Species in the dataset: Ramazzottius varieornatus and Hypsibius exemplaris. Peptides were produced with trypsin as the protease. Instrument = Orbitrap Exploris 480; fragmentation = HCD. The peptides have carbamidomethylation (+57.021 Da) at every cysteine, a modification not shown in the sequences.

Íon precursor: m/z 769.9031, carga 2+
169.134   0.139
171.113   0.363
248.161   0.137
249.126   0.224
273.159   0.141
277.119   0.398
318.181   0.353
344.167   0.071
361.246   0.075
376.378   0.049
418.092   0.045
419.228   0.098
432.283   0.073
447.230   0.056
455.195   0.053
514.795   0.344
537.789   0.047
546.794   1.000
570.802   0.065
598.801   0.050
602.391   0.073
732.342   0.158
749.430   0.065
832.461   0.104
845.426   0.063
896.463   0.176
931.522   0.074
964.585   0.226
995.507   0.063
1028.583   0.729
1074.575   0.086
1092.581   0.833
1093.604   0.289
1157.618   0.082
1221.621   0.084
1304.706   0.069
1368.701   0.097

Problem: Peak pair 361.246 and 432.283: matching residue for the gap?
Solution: The spacing of 71.037 matches alanine (A), whose residue mass is 71.037.

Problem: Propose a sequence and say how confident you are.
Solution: AVFEPVM(ox)M(ox)GLALTK (0.99)

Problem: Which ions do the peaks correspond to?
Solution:
* 546.794 = y_10(2+)
* 1092.581 = y_10
* 1028.583 = y_10-CH4SO
* 277.119 = internal-FE
* 171.113 = b_2
* 318.181 = b_3
* 514.795 = y_10-CH4SO(2+)
* 249.126 = internal-FE-CO
* 896.463 = y_8
* 248.161 = y_2
* 832.461 = y_8-CH4SO
* 419.228 = a_4
* 1368.701 = y_12
* 1074.575 = y_10-H2O
* 1221.621 = y_11
* 361.246 = y_3
* 432.283 = y_4
* 602.391 = y_6
* 344.167 = internal-PVM(ox)
* 749.430 = y_7
* 447.230 = b_4
* 537.789 = y_10-H2O(2+)

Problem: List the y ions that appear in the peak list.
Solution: y2, y3, y4, y6, y7, y8, y10, y11 and y12.

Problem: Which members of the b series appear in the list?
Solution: b2, b3 and b4.

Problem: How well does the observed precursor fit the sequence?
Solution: Calculated m/z 769.9015 implies an error of +2.1 ppm.

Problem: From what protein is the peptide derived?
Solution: Apolipoprotein B-100 (BV898_00099, A0A1W0XEP6, Hypsibius exemplaris), residues 445 to 458.